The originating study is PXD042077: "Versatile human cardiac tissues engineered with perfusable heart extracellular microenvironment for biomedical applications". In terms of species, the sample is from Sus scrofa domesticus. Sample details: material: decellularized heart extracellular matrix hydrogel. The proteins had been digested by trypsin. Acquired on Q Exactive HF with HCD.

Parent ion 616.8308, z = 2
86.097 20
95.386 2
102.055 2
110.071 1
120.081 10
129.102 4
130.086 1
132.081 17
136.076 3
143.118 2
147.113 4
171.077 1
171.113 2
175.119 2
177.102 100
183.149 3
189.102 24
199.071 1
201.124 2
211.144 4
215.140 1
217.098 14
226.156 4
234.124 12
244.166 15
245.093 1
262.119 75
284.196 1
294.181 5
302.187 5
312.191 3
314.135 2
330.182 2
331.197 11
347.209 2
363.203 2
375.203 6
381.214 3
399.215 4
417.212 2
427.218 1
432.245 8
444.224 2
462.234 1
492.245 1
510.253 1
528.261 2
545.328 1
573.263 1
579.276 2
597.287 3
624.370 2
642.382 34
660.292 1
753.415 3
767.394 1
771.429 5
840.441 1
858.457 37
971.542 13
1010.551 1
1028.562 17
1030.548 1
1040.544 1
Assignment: [Carbamidomethyl]-FGISEPLTSPK
Confidence in the match: favoured
Other contenders: n/a
Neutral mass: 1231.647 Da
Peak annotations:
86.097 20 imm(L/I)
95.386 2 unknown
102.055 2 imm(E)
110.071 1 unknown
120.081 10 imm(F)
129.102 4 y1-H2O
130.086 1 y1-NH3
132.081 17 unknown
136.076 3 unknown
143.118 2 GI-CO internal
147.113 4 y1
171.077 1 unknown
171.113 2 GI internal
175.119 2 unknown
177.102 100 a1
183.149 3 PL-CO internal
189.102 24 unknown
199.071 1 unknown
201.124 2 IS internal
211.144 4 PL internal
215.140 1 LT internal
217.098 14 unknown
226.156 4 y2-H2O
234.124 12 a2
244.166 15 y2
245.093 1 unknown
262.119 75 b2
284.196 1 unknown
294.181 5 PLT-H2O internal
302.187 5 unknown
312.191 3 PLT internal
314.135 2 SEP internal
330.182 2 unknown
331.197 11 y3
347.209 2 a3
363.203 2 unknown
375.203 6 b3
381.214 3 unknown
399.215 4 unknown
417.212 2 unknown
427.218 1 ISEP internal
432.245 8 y4
444.224 2 b4-H2O
462.234 1 b4
492.245 1 unknown
510.253 1 unknown
528.261 2 unknown
545.328 1 y5
573.263 1 b5-H2O
579.276 2 unknown
597.287 3 unknown
624.370 2 y6-H2O
642.382 34 y6
660.292 1 unknown
753.415 3 y7-H2O
767.394 1 unknown
771.429 5 y7
840.441 1 y8-H2O
858.457 37 y8
971.542 13 y9
1010.551 1 y10-H2O
1028.562 17 y10
1030.548 1 unknown
1040.544 1 unknown